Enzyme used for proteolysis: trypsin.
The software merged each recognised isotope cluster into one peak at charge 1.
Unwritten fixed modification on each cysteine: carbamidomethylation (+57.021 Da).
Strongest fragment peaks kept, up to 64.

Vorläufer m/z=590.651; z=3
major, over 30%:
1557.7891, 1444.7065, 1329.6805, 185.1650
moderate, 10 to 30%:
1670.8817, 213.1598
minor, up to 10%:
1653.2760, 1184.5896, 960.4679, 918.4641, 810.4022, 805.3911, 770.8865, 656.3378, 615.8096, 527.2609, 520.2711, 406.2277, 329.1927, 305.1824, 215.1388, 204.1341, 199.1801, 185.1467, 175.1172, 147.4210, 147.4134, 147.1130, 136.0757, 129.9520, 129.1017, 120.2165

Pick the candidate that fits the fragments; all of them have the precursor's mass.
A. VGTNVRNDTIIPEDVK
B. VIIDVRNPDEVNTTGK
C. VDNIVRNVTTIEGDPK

VIIDVRNPDEVNTTGK, candidate B. b and y ions that find a matching peak: 2 for A, 12 for B and 3 for C.

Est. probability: 0.99
Ions assigned:
mz,ion
1557.7891,y(14)
1329.6805,y(12)
185.1650,a(2)
1444.7065,y(13)
1670.8817,y(15)
213.1598,b(2)
204.1341,y(2)
520.2711,y(5)
305.1824,y(3)
406.2277,y(4)
770.8865,y(14)-NH3^2
960.4679,y(9)
656.3378,y(12)-H2O^2
147.1130,y(1)
129.1017,y(1)-H2O
615.8096,y(11)^2